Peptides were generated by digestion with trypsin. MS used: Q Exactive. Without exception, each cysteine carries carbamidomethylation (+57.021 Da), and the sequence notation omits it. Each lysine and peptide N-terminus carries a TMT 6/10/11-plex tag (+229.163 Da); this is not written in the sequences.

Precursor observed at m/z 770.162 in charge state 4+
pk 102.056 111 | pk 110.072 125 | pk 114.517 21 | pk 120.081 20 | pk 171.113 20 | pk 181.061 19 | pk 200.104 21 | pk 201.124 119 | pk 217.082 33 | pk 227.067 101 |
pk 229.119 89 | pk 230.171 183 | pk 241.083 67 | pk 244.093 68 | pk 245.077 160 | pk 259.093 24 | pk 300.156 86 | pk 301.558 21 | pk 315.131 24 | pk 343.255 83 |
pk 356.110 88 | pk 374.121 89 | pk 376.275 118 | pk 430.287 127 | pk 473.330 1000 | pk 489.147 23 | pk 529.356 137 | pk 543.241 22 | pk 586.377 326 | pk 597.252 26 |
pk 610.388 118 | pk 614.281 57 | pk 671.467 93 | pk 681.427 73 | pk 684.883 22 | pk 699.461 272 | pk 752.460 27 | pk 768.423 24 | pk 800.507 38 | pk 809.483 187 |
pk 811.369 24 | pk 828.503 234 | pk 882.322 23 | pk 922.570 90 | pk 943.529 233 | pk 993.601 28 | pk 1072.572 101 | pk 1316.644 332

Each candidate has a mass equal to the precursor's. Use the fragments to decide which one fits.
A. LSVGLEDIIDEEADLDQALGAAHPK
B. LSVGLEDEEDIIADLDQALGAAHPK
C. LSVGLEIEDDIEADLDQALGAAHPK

The answer is B.

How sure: 99%
Fragment assignments:
imm(E)	102.056
imm(H)	110.072
GL internal	171.113
QA internal	200.104
DI-CO internal	201.124
ED-CO internal	217.082
ED-H2O internal	227.067
DI internal	229.119
tag ion	230.171
EE-H2O internal	241.083
DQ internal	244.093
ED internal	245.077
EE internal	259.093
GLE internal	300.156
DQA internal	315.131
b1	343.255
EDE-H2O internal	356.110
EDE internal	374.121
y1	376.275
b2	430.287
y2	473.330
DEED internal	489.147
b3	529.356
b4	586.377
y3	610.388
a5	671.467
y4	681.427
b5	699.461
y5	752.460
y13^2	768.423
a6	800.507
y6	809.483
b6	828.503
y7	922.570
b7	943.529
y8	993.601
b8	1072.572
b10	1316.644